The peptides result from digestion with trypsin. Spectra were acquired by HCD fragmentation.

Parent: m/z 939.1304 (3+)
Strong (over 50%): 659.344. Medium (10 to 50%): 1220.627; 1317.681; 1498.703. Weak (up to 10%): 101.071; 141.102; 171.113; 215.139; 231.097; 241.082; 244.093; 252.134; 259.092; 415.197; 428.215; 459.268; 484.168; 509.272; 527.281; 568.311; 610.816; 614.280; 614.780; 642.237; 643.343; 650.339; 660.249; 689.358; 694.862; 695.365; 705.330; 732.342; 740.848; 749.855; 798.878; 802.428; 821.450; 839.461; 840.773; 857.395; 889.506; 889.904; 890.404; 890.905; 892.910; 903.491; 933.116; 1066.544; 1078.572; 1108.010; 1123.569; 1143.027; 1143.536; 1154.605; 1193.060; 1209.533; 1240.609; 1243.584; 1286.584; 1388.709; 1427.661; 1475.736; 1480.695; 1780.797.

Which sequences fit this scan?
EEGGEGTPVKQDLSAPPGYTLTENVAR, 99%

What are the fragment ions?
- 459.268: y4
- 689.358: y6
- 903.491: y8
- 1066.544: y9
- 1123.569: y10
- 1220.627: y11
- 610.816: y11²⁺
- 1317.681: y12
- 659.344: y12²⁺
- 1388.709: y13
- 694.862: y13²⁺
- 1475.736: y14
- 1078.572: y20²⁺
- 259.092: b2
- 660.249: b7
- 614.280: b12²⁺
- 1427.661: b14
- 1498.703: b15
- 749.855: b15²⁺
- 650.339: y12-H2O²⁺
- 241.082: b2-H2O
- 484.168: b5-H2O
- 642.237: b7-H2O
- 1209.533: b12-H2O
- 705.330: b14-H2O²⁺
- 1480.695: b15-H2O
- 740.848: b15-H2O²⁺
- 231.097: a2
- 171.113: int VA
- 215.139: int TL
- 244.093: int QD
- 252.134: int PPG
- 415.197: int PPGY
- 568.311: int PVKQD
- 101.071: Imm-Q
- 614.780: b12²⁺ M+1
- 695.365: y13²⁺ M+1

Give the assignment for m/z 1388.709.
The ion observed at m/z 1388.709 is y13. It represents the last 13 residues (APPGYTLTENVAR), charge 1+.

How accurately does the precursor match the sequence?
Calc. m/z 939.1297, error +0.8 ppm.